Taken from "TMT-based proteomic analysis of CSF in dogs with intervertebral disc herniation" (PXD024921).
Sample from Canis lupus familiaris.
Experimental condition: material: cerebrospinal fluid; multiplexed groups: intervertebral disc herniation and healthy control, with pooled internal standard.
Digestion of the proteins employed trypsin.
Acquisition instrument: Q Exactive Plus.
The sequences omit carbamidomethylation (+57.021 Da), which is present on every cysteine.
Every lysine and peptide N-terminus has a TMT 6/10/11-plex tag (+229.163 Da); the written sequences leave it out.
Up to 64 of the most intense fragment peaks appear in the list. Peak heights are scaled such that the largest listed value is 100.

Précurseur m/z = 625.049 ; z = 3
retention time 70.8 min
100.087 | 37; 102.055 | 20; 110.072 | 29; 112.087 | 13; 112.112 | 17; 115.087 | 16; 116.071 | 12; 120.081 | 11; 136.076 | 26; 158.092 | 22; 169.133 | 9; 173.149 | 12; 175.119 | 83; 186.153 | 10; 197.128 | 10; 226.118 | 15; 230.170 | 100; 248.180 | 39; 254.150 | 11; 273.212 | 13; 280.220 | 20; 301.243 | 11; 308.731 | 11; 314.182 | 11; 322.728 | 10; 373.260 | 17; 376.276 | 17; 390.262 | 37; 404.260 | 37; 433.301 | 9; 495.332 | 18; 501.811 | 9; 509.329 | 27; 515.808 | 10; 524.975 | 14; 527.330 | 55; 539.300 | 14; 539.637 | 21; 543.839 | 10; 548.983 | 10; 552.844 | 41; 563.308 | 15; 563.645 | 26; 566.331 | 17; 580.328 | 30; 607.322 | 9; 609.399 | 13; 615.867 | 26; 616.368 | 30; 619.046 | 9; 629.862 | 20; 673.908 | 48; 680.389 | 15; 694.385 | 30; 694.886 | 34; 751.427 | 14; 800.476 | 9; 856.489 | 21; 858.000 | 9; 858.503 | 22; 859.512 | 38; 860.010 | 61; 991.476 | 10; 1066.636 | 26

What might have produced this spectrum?
GKYPLSIEPVGVR (very strong)

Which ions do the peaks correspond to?
E immonium 102.055, R-NH3 immonium 112.087, Y immonium 136.076, y1-NH3 158.092, y1 175.119, whole tag 230.170, internal-PVG 254.150, y3-NH3 314.182, b2 2+ 322.728, b3 2+ 404.260, b5 2+ 509.329, y5 527.330, b6-H2O 2+ 543.839, b6 2+ 552.844, precursor-H2O 3+ 619.046, b8 2+ 673.908, b11 2+ 800.476, y8 856.489